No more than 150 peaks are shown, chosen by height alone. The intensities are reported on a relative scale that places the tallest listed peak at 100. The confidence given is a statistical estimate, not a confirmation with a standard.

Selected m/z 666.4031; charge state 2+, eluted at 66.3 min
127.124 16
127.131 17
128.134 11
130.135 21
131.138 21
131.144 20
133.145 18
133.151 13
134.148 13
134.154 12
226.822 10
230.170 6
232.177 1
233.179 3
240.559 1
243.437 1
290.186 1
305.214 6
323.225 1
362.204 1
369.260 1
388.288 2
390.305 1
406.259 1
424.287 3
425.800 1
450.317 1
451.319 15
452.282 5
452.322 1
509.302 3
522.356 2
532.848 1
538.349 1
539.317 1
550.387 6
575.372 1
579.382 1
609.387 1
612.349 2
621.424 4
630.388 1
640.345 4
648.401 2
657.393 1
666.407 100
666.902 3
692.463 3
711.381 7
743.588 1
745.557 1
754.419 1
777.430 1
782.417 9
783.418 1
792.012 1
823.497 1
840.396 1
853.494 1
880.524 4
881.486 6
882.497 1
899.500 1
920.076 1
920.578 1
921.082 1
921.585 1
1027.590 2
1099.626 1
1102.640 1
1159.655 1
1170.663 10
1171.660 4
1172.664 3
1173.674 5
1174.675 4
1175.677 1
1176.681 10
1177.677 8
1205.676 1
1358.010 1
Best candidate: [+304.2071]-FGMAAVK[+304.2071]
Estimated confidence: 99%
Monoisotopic mass: 1330.7928 Da
Precursor error: -0.9 ppm
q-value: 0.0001
Source protein: GTP pyrophosphokinase (Bd1570, Q6MMQ6)
Location: 511-517
Species: Bdellovibrio bacteriovorus
Residues the ladder does not order: none
Marked peaks:
127.124 tag reporter
127.131 tag reporter
128.134 tag reporter
130.135 tag reporter
131.138 tag reporter
131.144 tag reporter
133.145 tag reporter
133.151 tag reporter
134.148 tag reporter
134.154 tag reporter
305.214 whole tag
424.287 a1
451.319 y1
452.282 b1
452.322 y1 13C
509.302 b2
550.387 y2
612.349 a3
621.424 y3
640.345 b3
657.393 p-H2O^2
666.407 p^2
692.463 y4
711.381 b4
754.419 a5
782.417 b5
783.418 b5 13C
823.497 y5
853.494 a6
880.524 y6
881.486 b6
882.497 b6 13C

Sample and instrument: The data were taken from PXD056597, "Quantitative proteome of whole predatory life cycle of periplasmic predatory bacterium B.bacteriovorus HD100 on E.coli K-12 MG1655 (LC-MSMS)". Source species: Bdellovibrio bacteriovorus HD100. Conditions of this sample: strain: HD100 and K-12 MG1655; material: cell pellet; genotype: wild type; medium: Ca/HEPES buffer. The peptides come from proteins digested with trypsin. Instrument used: Orbitrap Fusion Lumos.